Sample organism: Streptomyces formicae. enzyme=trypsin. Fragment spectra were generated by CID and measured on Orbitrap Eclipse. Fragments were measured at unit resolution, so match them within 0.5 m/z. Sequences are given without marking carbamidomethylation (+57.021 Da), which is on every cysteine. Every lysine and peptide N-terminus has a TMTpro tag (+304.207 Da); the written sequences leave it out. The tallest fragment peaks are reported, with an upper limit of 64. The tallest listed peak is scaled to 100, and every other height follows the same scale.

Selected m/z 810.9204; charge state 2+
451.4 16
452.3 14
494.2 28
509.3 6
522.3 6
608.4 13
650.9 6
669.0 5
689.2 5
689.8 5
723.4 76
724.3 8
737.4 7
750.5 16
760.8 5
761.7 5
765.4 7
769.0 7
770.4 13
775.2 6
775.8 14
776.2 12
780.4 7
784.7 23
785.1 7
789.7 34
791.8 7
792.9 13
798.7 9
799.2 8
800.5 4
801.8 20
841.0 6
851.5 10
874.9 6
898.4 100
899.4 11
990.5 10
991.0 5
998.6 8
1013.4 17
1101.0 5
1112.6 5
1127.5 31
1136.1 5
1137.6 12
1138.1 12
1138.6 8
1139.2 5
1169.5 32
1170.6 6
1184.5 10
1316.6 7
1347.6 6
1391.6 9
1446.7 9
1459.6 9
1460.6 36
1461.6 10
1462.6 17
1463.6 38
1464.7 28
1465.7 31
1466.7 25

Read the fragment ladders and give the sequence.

The precursor ion at m/z 810.9204 carries charge 2+, so its neutral mass is 1619.826 Da.

Here is the y series, read from the C-terminus and starting from water plus a proton (19.018):
y 494.2: +475.2 = a stretch of undetermined residues
y 770.4: +276.2 = a mass that would fit E + F, or E + M(+15.99), or L/I + Y
y 898.4: +128.0 = a mass that would fit Q, or A + G
y 1013.4: +115.0 = D
y 1112.6: +99.2 = V
y 1169.5: +56.9 = G
From the last y ion up to MH+: 451.3 = F with the terminal +304.21

The b ladder begins at 1.007 (a proton) and is read from the N-terminus:
b1 452.3: +451.3 = F with the terminal +304.21
b2 509.3: +57.0 = G
b3 608.4: +99.1 = V
b4 723.4: +115.0 = D
b5 780.4: +57.0 = G
b6 851.5: +71.1 = A
b7 998.6: +147.1 = F
b8 1127.5: +128.9 = E
b9 1184.5: +57.0 = G
b10 1347.6: +163.1 = Y
b11 1446.7: +99.1 = V
Taking water and the last b ion from MH+ leaves 156.1 = R

We match the spectrum to FGVDGAFEGYVR, calculated mass 1619.827 Da.

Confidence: 0.99
Ions assigned: 898.4 is y8, 723.4 is b4, 1169.5 is y11, 1127.5 is b8, 494.2 is y4, 801.8 is p-H2O(2+), 1013.4 is y9, 452.3 is b1, 770.4 is y6, 608.4 is b3, 899.4 is y8 isotope, 851.5 is b6, 1184.5 is b9, 1446.7 is b11, 724.3 is b4 isotope, 998.6 is b7, 780.4 is b5, 1170.6 is y11 isotope, 509.3 is b2, 1347.6 is b10, 1112.6 is y10